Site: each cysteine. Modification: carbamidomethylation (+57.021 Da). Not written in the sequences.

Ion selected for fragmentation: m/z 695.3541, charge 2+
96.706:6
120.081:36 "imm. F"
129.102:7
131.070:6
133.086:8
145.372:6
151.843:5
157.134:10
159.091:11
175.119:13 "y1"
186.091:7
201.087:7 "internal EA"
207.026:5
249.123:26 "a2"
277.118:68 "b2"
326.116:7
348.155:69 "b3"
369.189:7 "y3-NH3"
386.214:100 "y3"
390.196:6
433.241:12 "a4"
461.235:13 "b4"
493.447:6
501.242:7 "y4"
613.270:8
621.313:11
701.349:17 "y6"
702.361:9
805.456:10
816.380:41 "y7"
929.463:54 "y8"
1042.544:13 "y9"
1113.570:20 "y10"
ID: FEAILDTVDPNR
Conf.: secure
Also possible: nothing close
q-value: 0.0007
Taxon: Homo sapiens
Observed mass: 1388.694 Da
Specificity: one end was not made by the enzyme
Order not fixed by the main ion series: F1-E2, T7-V8, P10-N11

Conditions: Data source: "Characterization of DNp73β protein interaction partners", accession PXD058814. The sample was sourced from Homo sapiens. Experimental condition: strain: Saos-2; material: cells; genotype: adenoviral overexpression of DNp73beta; extract: co-immunoprecipitate. Peptides were produced with trypsin as the protease. Acquired on Q Exactive HF with HCD.